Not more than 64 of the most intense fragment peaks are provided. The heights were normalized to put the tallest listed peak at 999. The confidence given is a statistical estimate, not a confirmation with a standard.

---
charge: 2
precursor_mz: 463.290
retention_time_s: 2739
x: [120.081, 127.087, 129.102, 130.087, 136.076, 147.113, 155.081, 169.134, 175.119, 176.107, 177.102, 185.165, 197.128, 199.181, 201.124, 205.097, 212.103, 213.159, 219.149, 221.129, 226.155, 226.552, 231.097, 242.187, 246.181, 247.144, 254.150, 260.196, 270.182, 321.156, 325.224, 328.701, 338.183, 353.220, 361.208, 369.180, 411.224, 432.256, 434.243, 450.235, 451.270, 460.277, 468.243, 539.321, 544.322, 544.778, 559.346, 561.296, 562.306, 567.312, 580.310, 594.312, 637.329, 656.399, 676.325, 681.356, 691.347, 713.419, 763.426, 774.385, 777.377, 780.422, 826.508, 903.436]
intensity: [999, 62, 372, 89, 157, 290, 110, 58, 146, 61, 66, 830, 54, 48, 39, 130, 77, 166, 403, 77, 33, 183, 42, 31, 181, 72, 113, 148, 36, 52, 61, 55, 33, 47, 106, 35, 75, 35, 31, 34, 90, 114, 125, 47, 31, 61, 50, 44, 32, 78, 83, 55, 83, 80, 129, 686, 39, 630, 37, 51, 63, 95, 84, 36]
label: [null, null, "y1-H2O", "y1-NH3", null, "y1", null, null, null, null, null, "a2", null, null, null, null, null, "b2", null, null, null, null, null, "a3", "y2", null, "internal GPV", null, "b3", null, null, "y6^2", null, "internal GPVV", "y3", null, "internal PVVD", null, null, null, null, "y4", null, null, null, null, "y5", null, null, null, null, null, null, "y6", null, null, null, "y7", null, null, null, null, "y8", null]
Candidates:
#1 VIGPVVDVK, probability 0.99
PTMs: none
Molecular formula: C43H76N10O12
Monoisotopic mass: 924.5644 Da
Matched intensity: 40%
Cleavages seen: 8 of 8
Measured neutral mass: 924.565 Da
Likely also present: FVTEIYR (2+), giving y1 (175.119) | b2 (247.144) | y2 (338.183) | y3 (451.270) | y4 (580.310) | y5 (681.356) | y6 (780.422)

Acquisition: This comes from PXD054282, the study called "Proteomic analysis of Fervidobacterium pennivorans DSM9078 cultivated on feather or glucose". Taxon: Fervidobacterium pennivorans DSM 9078. Conditions of this sample: strain: DSM 9078; genome: CP003260. The proteins underwent trypsin digestion. These spectra were measured on Orbitrap Exploris 480.